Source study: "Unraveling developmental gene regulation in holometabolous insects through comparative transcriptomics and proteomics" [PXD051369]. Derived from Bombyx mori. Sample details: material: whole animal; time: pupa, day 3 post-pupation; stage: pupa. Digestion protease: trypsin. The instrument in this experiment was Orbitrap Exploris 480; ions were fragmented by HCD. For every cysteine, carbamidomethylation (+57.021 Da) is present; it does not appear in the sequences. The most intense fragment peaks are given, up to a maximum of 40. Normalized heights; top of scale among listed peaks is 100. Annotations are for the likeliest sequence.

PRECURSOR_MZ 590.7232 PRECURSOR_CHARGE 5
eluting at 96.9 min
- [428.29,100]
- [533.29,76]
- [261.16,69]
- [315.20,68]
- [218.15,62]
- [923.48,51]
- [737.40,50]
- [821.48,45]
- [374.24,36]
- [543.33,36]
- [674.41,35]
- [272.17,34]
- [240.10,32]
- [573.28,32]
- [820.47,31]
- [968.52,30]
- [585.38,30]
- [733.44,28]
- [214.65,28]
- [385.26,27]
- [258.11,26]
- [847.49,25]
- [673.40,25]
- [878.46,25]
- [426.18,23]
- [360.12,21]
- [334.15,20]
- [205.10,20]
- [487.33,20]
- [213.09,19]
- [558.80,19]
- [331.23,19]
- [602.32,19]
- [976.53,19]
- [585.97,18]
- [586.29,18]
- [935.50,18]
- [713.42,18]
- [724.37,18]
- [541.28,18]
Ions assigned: 428.29 y4, 218.15 y2, 214.65 y4(2+), 878.46 b16(2+), 331.23 y3, 602.32 b6, 585.97 b16(3+), 713.42 y7
Interpretation: IKGTSDFLGINHYATHLITGPGIDPIAK (confidence 60%)
Likely also present: DPM[+15.9949]FWIINK, charge 2, m/z 590.29; its peaks: 213.09 b2, 261.16 y2, 374.24 y3, 487.33 y4, 673.40 y5, 820.47 y6